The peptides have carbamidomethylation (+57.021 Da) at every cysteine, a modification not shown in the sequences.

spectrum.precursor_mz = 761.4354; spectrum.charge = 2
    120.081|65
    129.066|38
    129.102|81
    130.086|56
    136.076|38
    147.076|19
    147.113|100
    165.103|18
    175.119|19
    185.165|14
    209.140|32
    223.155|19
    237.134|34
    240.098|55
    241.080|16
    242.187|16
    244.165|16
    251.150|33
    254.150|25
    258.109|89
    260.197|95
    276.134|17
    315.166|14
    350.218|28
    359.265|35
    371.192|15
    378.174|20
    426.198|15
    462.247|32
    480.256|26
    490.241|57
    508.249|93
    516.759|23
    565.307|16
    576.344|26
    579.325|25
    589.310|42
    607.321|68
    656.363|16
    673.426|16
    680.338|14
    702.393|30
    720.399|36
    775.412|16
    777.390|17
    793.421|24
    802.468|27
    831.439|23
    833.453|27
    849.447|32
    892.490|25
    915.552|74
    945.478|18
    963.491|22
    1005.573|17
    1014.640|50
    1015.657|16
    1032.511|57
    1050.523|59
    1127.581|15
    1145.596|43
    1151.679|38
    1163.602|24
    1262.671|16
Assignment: EQIHVLENSLVLK
Confidence: 0.99
Other candidates: none in contention
Share of listed intensity explained: 73%
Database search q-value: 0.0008
Observed mass: 1520.856 Da
Termini: one end was not made by the enzyme
Stretches of unproven order: E1-Q2
Labelled peaks: y1-H2O = 129.102, y1-NH3 = 130.086, y1 = 147.113, internal-HV-CO = 209.140, internal-IH-CO = 223.155, internal-HV = 237.134, b2-H2O = 240.098, b2-NH3 = 241.080, y2-H2O = 242.187, internal-IH = 251.150, b2 = 258.109, y2 = 260.197, internal-NSL = 315.166, internal-IHV = 350.218, y3 = 359.265, b3 = 371.192, a4 = 480.256, b4-H2O = 490.241, b4 = 508.249, b9-H2O++ = 516.759, y10++ = 576.344, a5 = 579.325, b5-H2O = 589.310, b5 = 607.321, y6 = 673.426, b6-H2O = 702.393, b6 = 720.399, y7 = 802.468, b7-H2O = 831.439, b7 = 849.447, y8 = 915.552, b8-H2O = 945.478, b8 = 963.491, b9-H2O = 1032.511, b9 = 1050.523, b10-H2O = 1145.596, y10 = 1151.679, b10 = 1163.602, b11 = 1262.671

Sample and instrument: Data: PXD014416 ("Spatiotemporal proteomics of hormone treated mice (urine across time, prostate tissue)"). Sample: Mus musculus. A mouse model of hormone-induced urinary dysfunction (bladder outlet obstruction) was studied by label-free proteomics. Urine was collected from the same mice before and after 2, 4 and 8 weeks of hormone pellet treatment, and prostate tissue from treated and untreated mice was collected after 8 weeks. Sample details: material: urine; treatment: untreated (before hormone pellet); time: 0 weeks. Protease for the digest: trypsin. Measured on Q Exactive (HCD).